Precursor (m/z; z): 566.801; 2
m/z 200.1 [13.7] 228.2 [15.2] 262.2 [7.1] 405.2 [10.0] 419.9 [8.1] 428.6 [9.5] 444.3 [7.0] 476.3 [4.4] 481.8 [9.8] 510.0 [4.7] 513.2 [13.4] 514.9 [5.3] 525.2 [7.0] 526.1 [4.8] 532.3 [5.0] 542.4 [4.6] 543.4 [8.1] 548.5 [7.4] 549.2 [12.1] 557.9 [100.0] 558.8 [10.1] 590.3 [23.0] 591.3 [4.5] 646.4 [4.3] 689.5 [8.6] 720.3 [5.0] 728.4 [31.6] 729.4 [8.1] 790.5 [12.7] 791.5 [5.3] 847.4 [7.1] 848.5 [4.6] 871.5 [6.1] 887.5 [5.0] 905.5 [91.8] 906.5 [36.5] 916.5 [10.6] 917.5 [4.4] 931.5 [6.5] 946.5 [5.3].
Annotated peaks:
ion	m/z
y2+	262.2
y4+	476.3
y5+	590.3
y6+	689.5
y7+	790.5
y8+	905.5
y9++	510.0
b2+	228.2
b4+	444.3
b5+	543.4
b8+	871.5
y8-H2O+	887.5
b5-H2O+	525.2
a2+	200.1
parent-H2O++	557.9
y5+ iso1	591.3
y7+ iso1	791.5
y8+ iso1	906.5
Matches:
- NIDTVNTLSR, probability 0.99
Modified residues: none
Molecular formula: C46H81N15O18
Theoretical neutral mass: 1131.5884 Da
Explained intensity: 66%
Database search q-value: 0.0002
Source protein: Aldehyde dehydrogenase domain-containing protein (KP509_01G030900, A0A8T2VBX4)
Residues whose order the peaks leave open: T7-L8, S9-R10

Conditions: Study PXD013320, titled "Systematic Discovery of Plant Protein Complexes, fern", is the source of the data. In terms of species, the sample is from Ceratopteris richardii. Sample conditions: run type: fraction series; material: frond extract; extract: native extract, size exclusion chromatography. The peptides result from digestion with trypsin. Acquisition was done on Orbitrap Fusion. Fragment m/z values are accurate only to about 0.5.